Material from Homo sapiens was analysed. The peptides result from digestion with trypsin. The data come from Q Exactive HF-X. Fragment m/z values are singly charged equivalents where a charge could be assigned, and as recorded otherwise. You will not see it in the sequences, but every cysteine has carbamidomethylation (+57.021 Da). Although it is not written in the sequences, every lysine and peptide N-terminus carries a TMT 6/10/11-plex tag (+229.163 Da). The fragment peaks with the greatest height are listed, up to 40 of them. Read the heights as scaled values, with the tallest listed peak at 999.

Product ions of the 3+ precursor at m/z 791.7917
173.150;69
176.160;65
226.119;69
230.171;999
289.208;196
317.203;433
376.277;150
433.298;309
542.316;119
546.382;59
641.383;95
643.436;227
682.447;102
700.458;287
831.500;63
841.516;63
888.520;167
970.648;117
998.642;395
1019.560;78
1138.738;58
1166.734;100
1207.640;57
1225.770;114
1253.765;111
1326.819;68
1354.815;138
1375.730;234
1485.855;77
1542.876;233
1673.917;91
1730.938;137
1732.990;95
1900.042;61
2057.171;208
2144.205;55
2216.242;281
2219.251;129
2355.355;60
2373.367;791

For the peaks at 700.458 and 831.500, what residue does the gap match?
Here the gap is 131.042, a match for methionine (M) with its residue mass of 131.040.

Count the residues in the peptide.
The peptide is 17 residues long.

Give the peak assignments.
376.277 y1 +K; 433.298 y2 +G; 546.382 y3 +L; 643.436 y4 +P; 700.458 y5 +G; 831.500 y6 +M; 888.520 y7 +G; 1019.560 y8 +M; 1207.640 y10 +ST; 1375.730 y12 +PA; 1732.990 y13 +K; 2057.171 y16 +PQV; 317.203 b1 +S; 542.316 b3 +PQ; 641.383 b4 +V; 998.642 b5 +K; 1166.734 b7 +PA; 1253.765 b8 +S; 1354.815 b9 +T; 1485.855 b10 +M; 1542.876 b11 +G; 1673.917 b12 +M; 1730.938 b13 +G; 289.208 a1; 970.648 a5; 1138.738 a7; 1225.770 a8; 1326.819 a9; 2373.367 prec; 226.119 int. PQ; 682.447 int. PQVK; 230.171 tag ion

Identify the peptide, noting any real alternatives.
SPQVKPASTMGMGPLGK (prob. 99%)

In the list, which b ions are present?
b1, b3, b4, b5, b7, b8, b9, b10, b11, b12 and b13.

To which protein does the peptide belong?
Treacle protein (TCOF1, Q13428), residues 503 to 519.

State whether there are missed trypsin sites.
No missed sites.

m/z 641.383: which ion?
That's b4 at m/z 641.383, in other words the first 4 residues (SPQV), charge 1+.